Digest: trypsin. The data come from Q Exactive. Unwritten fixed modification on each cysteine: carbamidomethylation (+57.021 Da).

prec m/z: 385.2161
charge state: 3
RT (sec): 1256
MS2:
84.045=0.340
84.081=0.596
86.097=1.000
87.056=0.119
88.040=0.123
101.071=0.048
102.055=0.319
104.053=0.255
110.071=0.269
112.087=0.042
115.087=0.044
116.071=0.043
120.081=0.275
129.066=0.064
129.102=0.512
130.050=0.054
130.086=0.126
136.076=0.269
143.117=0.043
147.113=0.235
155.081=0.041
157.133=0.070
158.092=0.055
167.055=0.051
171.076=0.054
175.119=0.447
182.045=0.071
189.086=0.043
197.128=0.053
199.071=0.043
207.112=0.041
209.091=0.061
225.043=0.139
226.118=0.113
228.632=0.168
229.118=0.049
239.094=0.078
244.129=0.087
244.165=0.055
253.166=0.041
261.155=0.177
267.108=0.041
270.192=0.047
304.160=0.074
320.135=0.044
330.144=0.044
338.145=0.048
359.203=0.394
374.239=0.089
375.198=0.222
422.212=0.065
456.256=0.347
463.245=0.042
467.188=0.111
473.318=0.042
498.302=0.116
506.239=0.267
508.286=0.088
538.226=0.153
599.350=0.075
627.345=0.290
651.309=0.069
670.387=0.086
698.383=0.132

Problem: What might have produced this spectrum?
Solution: {"LRVEEAPPSR": "99%"}

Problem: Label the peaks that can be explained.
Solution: 175.119 = y1, 359.203 = y3, 456.256 = y4, 228.632 = y4++, 270.192 = b2, 498.302 = b4, 627.345 = b5, 698.383 = b6, 158.092 = y1-NH3, 253.166 = b2-NH3, 599.350 = a5, 670.387 = a6, 84.045 = immonium E-H2O, 86.097 = immonium L/I, 102.055 = immonium E, 112.087 = immonium R-NH3

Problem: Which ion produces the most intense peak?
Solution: The peak at m/z 86.097 is immonium L/I: the immonium ion of leucine or isoleucine.

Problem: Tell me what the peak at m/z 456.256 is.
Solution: Assignment for m/z 456.256: y4, i.e. the last 4 residues (PPSR), charge 1+.